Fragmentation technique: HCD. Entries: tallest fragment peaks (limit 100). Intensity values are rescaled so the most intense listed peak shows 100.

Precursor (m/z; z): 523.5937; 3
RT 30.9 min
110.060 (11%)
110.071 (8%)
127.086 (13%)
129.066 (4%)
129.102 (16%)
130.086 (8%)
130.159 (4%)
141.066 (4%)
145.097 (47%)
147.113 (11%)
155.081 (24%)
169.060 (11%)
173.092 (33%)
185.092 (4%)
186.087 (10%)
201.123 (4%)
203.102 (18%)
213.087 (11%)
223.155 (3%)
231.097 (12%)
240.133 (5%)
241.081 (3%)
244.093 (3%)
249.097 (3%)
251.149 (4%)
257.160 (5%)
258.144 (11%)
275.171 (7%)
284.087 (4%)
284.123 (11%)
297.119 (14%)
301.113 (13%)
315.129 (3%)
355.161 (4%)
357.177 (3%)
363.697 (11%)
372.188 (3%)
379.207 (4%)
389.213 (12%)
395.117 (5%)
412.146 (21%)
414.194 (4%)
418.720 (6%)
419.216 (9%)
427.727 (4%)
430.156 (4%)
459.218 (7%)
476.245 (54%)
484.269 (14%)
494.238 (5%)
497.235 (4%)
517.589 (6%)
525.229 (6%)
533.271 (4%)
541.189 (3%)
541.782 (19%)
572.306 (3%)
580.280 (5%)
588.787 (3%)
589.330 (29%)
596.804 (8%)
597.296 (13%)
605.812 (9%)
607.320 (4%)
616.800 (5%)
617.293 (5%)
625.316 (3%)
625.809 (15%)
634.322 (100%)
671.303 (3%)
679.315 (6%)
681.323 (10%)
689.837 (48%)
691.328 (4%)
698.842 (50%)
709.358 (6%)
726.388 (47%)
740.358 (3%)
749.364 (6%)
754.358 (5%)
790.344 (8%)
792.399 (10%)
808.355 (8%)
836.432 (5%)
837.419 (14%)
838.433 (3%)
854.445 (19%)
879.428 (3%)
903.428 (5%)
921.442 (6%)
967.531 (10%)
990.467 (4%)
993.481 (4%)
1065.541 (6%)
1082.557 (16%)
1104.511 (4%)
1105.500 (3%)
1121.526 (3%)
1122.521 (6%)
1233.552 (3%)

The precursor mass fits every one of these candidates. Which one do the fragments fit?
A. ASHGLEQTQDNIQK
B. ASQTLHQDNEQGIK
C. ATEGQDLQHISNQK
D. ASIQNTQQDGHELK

The answer is C.

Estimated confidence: 99%
Labelled peaks: {"110.07": "imm(H)", "129.10": "y1-H2O", "130.09": "y1-NH3", "145.10": "a2", "147.11": "y1", "155.08": "b2-H2O", "173.09": "b2", "186.09": "internal-GQ", "201.12": "internal-IS", "203.10": "internal-TE-CO", "213.09": "internal-TE-H2O", "223.16": "internal-HI-CO", "231.10": "internal-TE", "244.09": "internal-QD", "251.15": "internal-HI", "257.16": "y2-H2O", "258.14": "y2-NH3", "275.17": "y2", "284.12": "b3-H2O", "297.12": "internal-EGQ-H2O", "301.11": "internal-GQD", "315.13": "internal-EGQ", "357.18": "internal-QDL", "363.70": "y6^2", "372.19": "y3-NH3", "379.21": "internal-LQH", "389.21": "y3", "418.72": "y7-H2O^2", "419.22": "y7-NH3^2", "427.73": "y7^2", "430.16": "internal-EGQD", "459.22": "y4-NH3", "476.25": "y4", "484.27": "y8^2", "494.24": "internal-DLQH", "517.59": "precursor-H2O^3", "533.27": "y9-NH3^2", "541.78": "y9^2", "572.31": "y5-NH3", "589.33": "y5", "596.80": "y10-H2O^2", "597.30": "y10-NH3^2", "605.81": "y10^2", "625.32": "y11-H2O^2", "625.81": "y11-NH3^2", "634.32": "y11^2", "689.84": "y12-H2O^2", "698.84": "y12^2", "709.36": "y6-NH3", "726.39": "y6", "740.36": "y13-H2O^2", "749.36": "y13^2", "836.43": "y7-H2O", "837.42": "y7-NH3", "854.45": "y7", "967.53": "y8", "1082.56": "y9"}